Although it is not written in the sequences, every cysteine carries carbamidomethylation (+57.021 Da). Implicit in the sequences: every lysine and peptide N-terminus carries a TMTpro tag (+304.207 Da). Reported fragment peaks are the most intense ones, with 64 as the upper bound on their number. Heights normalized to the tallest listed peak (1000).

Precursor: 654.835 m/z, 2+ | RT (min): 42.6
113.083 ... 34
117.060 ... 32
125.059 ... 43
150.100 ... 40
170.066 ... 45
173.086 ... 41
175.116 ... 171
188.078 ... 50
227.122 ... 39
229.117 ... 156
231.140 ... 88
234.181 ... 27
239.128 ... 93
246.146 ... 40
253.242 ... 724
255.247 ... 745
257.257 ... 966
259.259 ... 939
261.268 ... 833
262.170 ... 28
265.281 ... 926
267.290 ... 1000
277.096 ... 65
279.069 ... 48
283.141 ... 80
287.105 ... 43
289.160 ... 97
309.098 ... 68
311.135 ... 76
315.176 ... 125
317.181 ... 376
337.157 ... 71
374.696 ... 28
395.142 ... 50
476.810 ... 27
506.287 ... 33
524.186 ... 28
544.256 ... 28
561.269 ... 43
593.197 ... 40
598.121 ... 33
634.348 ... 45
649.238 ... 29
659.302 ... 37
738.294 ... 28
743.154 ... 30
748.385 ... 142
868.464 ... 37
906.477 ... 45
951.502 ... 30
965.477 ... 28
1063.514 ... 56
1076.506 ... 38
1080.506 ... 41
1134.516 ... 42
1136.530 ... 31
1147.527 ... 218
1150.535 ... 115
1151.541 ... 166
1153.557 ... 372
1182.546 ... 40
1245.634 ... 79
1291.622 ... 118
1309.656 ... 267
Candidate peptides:
* NSQNWEAR | weak
Observed mass: 1307.655 Da
Peaks accounted for: 175.116 y(1), 561.269 y(4), 506.287 b(2), 634.348 b(3), 748.385 b(4), 1063.514 b(6), 544.256 y(4)-NH3

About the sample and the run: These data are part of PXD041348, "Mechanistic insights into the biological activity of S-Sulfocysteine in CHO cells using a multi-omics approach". The sample under study is from Cricetulus griseus. The sample: run type: fraction series; strain: CHO-K1 GS; material: cells; extract: tryptic peptides, high pH reversed-phase fraction; fraction: fraction 2. The proteins were cleaved with trypsin. Run on timsTOF Pro.